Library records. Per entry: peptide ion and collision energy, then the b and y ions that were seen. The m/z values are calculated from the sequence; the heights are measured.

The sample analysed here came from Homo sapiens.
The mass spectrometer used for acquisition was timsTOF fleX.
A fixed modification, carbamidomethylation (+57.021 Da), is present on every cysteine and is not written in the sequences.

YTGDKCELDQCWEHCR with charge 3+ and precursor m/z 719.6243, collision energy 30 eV
    (538.213 100) "y7²⁺"
    (474.184 92) "y6²⁺"
    (918.367 88) "y13²⁺"
    (335.150 82) "y2"
    (472.209 82) "y3"
    (787.330 74) "y5"
    (860.853 69) "y12²⁺"
    (1190.447 68) "y8"
    (437.167 65) "b4"
    (1210.505 54) "b10"
    (946.877 51) "y14²⁺"
    (854.335 43) "b7"
    (947.361 39) "y6"
    (565.262 31) "b5"
    (1082.446 30) "b9"

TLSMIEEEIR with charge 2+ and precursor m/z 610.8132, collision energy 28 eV
    (1006.487 100) "y8"
    (546.288 75) "y4"
    (675.338 74) "b6"
    (675.331 68) "y5"
    (788.415 68) "y6"
    (546.296 61) "b5"
    (433.212 49) "b4"
    (919.455 32) "y7"

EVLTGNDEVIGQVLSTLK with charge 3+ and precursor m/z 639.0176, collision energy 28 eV
    (845.509 100) "y8"
    (736.901 93) "y14²⁺"
    (958.593 65) "y9"
    (561.361 54) "y5"
    (843.967 52) "y16²⁺"
    (957.452 50) "b9"
    (660.429 47) "y6"
    (1070.536 46) "b10"
    (858.384 45) "b8"
    (729.341 41) "b7"
    (788.488 29) "y7"
    (1255.616 23) "b12"
    (1057.662 20) "y10"
    (448.277 9) "y4"

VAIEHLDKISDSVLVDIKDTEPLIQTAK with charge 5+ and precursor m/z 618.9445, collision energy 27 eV
    (810.454 100) "b15²⁺"
    (704.378 54) "b13²⁺"
    (924.509 44) "b17²⁺"
    (319.198 40) "y3"
    (280.674 38) "y5²⁺"
    (560.340 38) "y5"
    (770.477 37) "y7"
    (1161.115 36) "b21²⁺"
    (385.742 33) "y7²⁺"
    (867.967 29) "b16²⁺"
    (510.298 28) "b9²⁺"
    (935.530 26) "y17²⁺"
    (736.404 23) "y13²⁺"
    (673.424 21) "y6"
    (663.382 19) "b6"
    (842.480 19) "y15²⁺"
    (785.938 18) "y14²⁺"
    (1221.647 17) "b11"
    (778.409 16) "b7"
    (1000.567 12) "y9"
    (654.843 11) "b12²⁺"
    (1019.588 11) "b9"

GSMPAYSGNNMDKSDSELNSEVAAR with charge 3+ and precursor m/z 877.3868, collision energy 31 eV
    (1012.453 100) "y19²⁺"
    (276.101 92) "b3"
    (632.336 92) "y6"
    (1043.428 91) "b20²⁺"
    (999.912 82) "b19²⁺"
    (940.426 78) "y17²⁺"
    (1157.484 78) "b22²⁺"
    (444.191 73) "b5"
    (1107.949 73) "b21²⁺"
    (1178.030 69) "y22²⁺"
    (1277.597 67) "y12"
    (746.379 64) "y7"
    (942.891 62) "b18²⁺"
    (968.937 62) "y18²⁺"
    (979.394 58) "b10"
    (1093.985 58) "y20²⁺"
    (545.304 57) "y5"
    (886.349 54) "b17²⁺"
    (694.286 53) "b7"
    (607.254 52) "b6"
    (859.463 50) "y8"
    (1129.503 47) "y21²⁺"
    (1190.565 23) "y11"
    (1225.461 12) "b12"
    (373.154 10) "b4"
    (1075.538 10) "y10"

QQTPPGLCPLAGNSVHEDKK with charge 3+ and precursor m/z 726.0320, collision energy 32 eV
    (909.962 100) "y17²⁺"
    (861.436 78) "y16²⁺"
    (519.277 77) "y4"
    (812.909 64) "y15²⁺"
    (647.841 60) "y12²⁺"
    (727.856 58) "y13²⁺"
    (609.299 51) "b6"
    (1015.492 47) "b19²⁺"
    (722.383 37) "b7"
    (1013.501 33) "y9"
    (755.405 31) "y6"
    (882.414 29) "b8"
    (656.336 25) "y5"
    (842.437 25) "y7"
    (1084.538 9) "y10"

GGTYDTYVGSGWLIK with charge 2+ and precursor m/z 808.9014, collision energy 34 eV
    (1022.567 100) "y9"
    (859.504 73) "y8"
    (760.435 71) "y7"
    (1123.615 70) "y10"
    (616.382 55) "y5"
    (1001.421 45) "b10"
    (857.368 43) "b8"
    (379.161 42) "b4"
    (914.389 39) "b9"
    (758.299 34) "b7"
    (260.197 31) "y2"
    (373.281 31) "y3"
    (494.188 29) "b5"
    (703.414 27) "y6"
    (1357.606 16) "b13"
    (1470.690 16) "b14"
    (559.360 16) "y4"
    (1244.522 16) "b12"
    (595.236 14) "b6"
    (1058.443 14) "b11"
    (1238.642 7) "y11"

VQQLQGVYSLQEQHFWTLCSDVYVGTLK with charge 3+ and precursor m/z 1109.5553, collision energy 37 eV
    (913.451 100) "y15²⁺"
    (597.336 71) "b5"
    (1365.665 55) "y23²⁺"
    (1162.573 52) "y19²⁺"
    (986.489 51) "b16²⁺"
    (753.425 48) "b7"
    (1141.556 44) "y10"
    (1405.666 34) "b23²⁺"
    (1106.031 31) "y18²⁺"
    (1042.001 24) "y17²⁺"
    (469.277 10) "b4"